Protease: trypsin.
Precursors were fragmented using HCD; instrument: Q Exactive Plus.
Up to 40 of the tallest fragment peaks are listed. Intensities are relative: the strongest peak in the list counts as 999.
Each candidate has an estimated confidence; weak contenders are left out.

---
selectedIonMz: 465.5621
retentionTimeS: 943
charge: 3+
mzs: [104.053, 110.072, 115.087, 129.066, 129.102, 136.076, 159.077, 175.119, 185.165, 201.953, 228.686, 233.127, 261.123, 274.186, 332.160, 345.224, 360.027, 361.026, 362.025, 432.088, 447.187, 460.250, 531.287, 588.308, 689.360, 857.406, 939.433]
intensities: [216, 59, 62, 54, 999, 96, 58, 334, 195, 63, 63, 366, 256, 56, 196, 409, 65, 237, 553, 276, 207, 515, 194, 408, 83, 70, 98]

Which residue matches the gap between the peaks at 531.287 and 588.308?
For a gap of 57.021, the match is glycine (G), with residue mass 57.021.

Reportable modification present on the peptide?
The answer is no.

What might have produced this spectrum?
- MKPYADTGADAVR, 0.98

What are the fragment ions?
175.119 is y(1) | 274.186 is y(2) | 345.224 is y(3) | 460.250 is y(4) | 531.287 is y(5) | 588.308 is y(6) | 689.360 is y(7) | 857.406 is y(9)-18 | 332.160 is PYA internal | 447.187 is PYAD internal | 104.053 is M immonium | 136.076 is Y immonium